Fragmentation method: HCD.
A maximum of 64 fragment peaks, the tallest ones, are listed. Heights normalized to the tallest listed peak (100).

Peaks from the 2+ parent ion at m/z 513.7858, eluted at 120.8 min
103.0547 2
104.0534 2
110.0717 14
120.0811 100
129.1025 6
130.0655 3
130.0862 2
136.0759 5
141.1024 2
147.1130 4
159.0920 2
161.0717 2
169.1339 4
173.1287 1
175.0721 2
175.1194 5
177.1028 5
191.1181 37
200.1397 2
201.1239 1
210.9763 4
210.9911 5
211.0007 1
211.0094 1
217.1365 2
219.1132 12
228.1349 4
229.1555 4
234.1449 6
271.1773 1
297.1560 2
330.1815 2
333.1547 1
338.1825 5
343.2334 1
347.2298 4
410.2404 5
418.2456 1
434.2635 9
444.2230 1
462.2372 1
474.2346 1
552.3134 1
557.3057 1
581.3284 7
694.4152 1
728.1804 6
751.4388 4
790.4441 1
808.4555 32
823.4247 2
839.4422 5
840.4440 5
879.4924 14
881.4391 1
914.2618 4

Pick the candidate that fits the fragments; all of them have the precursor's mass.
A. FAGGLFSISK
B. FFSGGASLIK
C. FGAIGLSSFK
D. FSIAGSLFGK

A, which is FAGGLFSISK. Tally of matched b and y ions: 11 for A, 2 for B, 4 for C and 3 for D.

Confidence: secure
Fragment matches: 120.0811: F immonium | 191.1181: a2 | 808.4555: y8 | 879.4924: y9 | 219.1132: b2 | 434.2635: y4 | 581.3284: y5 | 234.1449: y2 | 129.1025: y1-H2O | 228.1349: internal GGL | 347.2298: y3 | 147.1130: y1 | 751.4388: y7 | 130.0862: y1-NH3 | 173.1287: internal SI-CO | 201.1239: internal SI | 694.4152: y6 | 790.4441: y8-H2O | 333.1547: b4